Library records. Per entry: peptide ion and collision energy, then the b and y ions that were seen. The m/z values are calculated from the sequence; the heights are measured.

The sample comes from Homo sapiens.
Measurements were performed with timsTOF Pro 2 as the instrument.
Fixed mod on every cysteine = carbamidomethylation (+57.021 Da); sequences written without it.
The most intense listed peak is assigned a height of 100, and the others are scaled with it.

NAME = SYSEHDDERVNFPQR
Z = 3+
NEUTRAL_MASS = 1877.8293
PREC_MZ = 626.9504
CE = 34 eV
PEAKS
#1 (251.103, 91) b2
#2 (400.230, 44) y3
#3 (523.281, 37) y8^2
#4 (547.299, 26) y4
#5 (580.794, 41) y9^2
#6 (604.236, 31) b5
#7 (638.307, 12) y10^2
#8 (661.342, 35) y5
#9 (706.837, 89) y11^2
#10 (740.310, 42) b12^2
#11 (760.410, 30) y6
#12 (771.358, 51) y12^2
#13 (814.874, 100) y13^2
#14 (834.290, 57) b7

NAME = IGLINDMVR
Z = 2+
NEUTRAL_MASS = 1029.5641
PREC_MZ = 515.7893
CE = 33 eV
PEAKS
#1 (274.187, 6) y2
#2 (284.197, 7) b3
#3 (405.228, 20) y3
#4 (520.255, 16) y4
#5 (626.351, 4) b6
#6 (634.298, 100) y5
#7 (747.382, 53) y6
#8 (757.391, 7) b7
#9 (856.460, 3) b8
#10 (860.466, 18) y7
#11 (917.487, 95) y8

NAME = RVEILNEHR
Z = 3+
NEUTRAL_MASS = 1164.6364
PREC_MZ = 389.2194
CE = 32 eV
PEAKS
#1 (256.177, 68) b2
#2 (312.178, 35) y2
#3 (385.219, 100) b3
#4 (441.220, 45) y3
#5 (498.303, 56) b4
#6 (555.263, 54) y4
#7 (725.430, 65) b6